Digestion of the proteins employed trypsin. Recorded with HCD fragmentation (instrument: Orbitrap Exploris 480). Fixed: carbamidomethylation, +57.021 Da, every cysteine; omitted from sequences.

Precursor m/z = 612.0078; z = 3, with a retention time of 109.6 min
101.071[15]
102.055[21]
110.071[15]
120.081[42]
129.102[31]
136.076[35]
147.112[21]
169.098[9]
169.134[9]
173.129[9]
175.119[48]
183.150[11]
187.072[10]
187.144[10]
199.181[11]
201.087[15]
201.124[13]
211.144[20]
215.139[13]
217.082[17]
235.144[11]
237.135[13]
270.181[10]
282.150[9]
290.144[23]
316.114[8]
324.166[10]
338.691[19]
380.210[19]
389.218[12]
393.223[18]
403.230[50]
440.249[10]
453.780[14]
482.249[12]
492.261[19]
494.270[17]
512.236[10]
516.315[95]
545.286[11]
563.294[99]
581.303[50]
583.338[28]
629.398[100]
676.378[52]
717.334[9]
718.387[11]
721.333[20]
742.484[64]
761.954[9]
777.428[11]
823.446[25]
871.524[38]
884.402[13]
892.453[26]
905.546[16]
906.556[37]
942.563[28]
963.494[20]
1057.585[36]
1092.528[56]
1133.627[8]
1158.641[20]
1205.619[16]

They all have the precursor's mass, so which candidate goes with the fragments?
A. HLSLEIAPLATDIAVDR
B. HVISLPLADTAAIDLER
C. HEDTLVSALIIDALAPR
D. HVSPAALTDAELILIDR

Answer: D

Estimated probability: 99%
Ion assignments: y5 at 629.398, b6 at 563.294, y4 at 516.315, y6 at 742.484, b11 at 1092.528, b7 at 676.378, y3 at 403.230, y1 at 175.119, y7 at 871.524, y9 at 1057.585, y8 at 942.563, b9 at 892.453, y2 at 290.144, immonium E at 102.055, b10 at 963.494, y10 at 1158.641, b7^2+ at 338.691, b8-H2O^2+ at 380.210, b5 at 492.261, TD internal at 217.082, b12 at 1205.619, AE internal at 201.087, immonium H at 110.071, LT internal at 215.139, b2 at 237.135, b10^2+ at 482.249, b8^2+ at 389.218, b8 at 777.428, b6-H2O at 545.286, b3 at 324.166, LT-CO internal at 187.144, DA internal at 187.072, PA internal at 169.098, b6^2+ at 282.150, DAE internal at 316.114
Another precursor seems to contribute: FKDCGIYVLDTPKDVISTAFR [z=4] - y3 at 393.223, y4 at 494.270, y5 at 581.303, b6 at 721.333, b7 at 884.402, y10 at 1133.627